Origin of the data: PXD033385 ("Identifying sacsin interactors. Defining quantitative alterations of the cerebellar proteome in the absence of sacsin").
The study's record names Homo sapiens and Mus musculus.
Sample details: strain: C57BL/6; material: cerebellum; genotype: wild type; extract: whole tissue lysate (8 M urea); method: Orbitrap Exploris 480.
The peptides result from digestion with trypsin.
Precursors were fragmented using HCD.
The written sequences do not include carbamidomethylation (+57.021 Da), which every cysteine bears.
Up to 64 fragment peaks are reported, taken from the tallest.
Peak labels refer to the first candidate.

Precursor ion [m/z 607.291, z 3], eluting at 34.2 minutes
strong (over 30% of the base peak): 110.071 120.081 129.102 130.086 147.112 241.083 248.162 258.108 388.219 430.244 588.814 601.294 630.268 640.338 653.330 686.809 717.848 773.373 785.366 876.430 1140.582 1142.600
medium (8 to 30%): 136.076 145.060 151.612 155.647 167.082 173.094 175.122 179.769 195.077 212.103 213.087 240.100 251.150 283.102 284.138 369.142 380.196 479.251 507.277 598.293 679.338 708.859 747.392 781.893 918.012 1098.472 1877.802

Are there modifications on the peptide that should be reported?
None to report.

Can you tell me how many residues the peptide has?
It contains 14 residues.

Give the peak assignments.
  147.112 y1
  430.244 y3
  507.277 y8^2
  588.814 y9^2
  653.330 y10^2
  717.848 y11^2
  258.108 b2
  129.102 y1-H2O
  130.086 y1-NH3
  773.373 y12-NH3^2
  240.100 b2-H2O
  241.083 b2-NH3
  369.142 b3-NH3
  630.268 b10-H2O^2
  686.809 b11-H2O^2
  601.294 precursor-H2O^3
  284.138 internal PW
  136.076 imm Y

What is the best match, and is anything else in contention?
  QEQEEYQREGIPWK (99%)

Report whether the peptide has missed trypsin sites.
The peptide has 1, after R8.

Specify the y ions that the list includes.
y1, y3, y8, y9, y10 and y11.